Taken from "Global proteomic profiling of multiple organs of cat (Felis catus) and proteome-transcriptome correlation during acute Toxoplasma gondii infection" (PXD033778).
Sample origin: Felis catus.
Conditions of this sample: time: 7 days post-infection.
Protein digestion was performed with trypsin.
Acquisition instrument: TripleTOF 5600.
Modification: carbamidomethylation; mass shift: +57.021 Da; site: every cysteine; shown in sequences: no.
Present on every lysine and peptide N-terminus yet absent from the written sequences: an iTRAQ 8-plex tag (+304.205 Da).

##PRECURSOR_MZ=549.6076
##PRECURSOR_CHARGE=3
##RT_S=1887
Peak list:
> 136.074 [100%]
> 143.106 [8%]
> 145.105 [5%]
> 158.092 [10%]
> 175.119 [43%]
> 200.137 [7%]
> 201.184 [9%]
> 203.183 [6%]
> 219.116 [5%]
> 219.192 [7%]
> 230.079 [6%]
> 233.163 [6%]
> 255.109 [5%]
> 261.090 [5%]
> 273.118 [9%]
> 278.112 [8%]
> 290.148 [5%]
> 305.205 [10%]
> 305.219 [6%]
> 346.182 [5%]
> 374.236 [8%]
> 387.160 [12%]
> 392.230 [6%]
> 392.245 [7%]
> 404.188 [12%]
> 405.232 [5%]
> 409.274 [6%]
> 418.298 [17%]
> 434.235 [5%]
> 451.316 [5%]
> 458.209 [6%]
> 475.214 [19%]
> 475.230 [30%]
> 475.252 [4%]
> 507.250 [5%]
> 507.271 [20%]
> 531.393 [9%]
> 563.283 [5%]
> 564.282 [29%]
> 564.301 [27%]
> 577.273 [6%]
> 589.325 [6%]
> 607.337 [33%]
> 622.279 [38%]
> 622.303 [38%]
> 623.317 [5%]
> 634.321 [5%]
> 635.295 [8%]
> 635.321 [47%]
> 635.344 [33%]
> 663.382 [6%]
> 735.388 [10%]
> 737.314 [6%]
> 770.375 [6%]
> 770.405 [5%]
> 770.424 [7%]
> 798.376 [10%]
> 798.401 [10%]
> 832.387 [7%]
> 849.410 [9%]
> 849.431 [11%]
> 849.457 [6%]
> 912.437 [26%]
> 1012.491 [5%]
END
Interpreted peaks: 175.119 [y1 +R], 290.148 [y2 +D], 404.188 [y3 +N], 475.230 [y4 +A], 622.303 [y5 +F], 735.388 [y6 +I], 849.431 [y7 +N], 1012.491 [y8 +Y], 392.245 [b1 +S], 507.271 [b2 +D], 564.301 [b3 +G], 635.321 [b4 +A], 798.401 [b5 +Y], 912.437 [b6 +N], 158.092 [y1-NH3], 273.118 [y2-NH3], 387.160 [y3-NH3], 458.209 [y4-NH3], 832.387 [y7-NH3], 607.337 [a4], 770.405 [a5], 219.116 [internal-FA], 230.079 [internal-ND], 136.074 [immonium Y]
Match: SDGAYNIFANDR
Est. probability: 0.99
Competing matches: none in contention
Calculated monoisotopic mass: 1645.8003 Da
Cleavages seen: 11 of 11
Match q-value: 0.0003
Protein: Nidogen 1 (NID1, A0ABI7YTU5)
Observed mass: 1645.801 Da